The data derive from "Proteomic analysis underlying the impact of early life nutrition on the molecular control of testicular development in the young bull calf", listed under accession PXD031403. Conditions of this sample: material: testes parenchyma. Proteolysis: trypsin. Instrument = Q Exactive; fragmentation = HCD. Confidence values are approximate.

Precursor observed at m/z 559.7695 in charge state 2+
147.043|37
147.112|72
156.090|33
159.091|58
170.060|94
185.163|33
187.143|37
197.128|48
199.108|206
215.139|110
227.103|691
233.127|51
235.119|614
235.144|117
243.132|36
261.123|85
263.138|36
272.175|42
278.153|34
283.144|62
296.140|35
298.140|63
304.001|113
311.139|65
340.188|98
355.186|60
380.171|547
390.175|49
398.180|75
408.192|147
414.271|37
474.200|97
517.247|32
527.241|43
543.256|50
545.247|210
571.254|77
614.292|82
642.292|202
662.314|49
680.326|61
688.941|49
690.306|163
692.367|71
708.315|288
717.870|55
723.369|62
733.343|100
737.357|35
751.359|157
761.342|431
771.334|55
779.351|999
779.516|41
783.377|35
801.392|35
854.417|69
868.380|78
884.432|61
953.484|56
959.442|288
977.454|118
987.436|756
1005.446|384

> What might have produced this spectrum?
ELPHM(ox)QYGK
Certainty: fairly high, 85%

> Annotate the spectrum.
147.112 (y1), 215.139 (a2), 243.132 (b2), 340.188 (b3), 390.175 (y6^2), 642.292 (y5), 779.351 (y6)

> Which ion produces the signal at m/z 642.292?
It is y5 at m/z 642.292: the last 5 residues (MQYGK), charge 1+.

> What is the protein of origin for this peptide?
COL8A1 protein (COL8A1, A7E303), residues 73 to 81.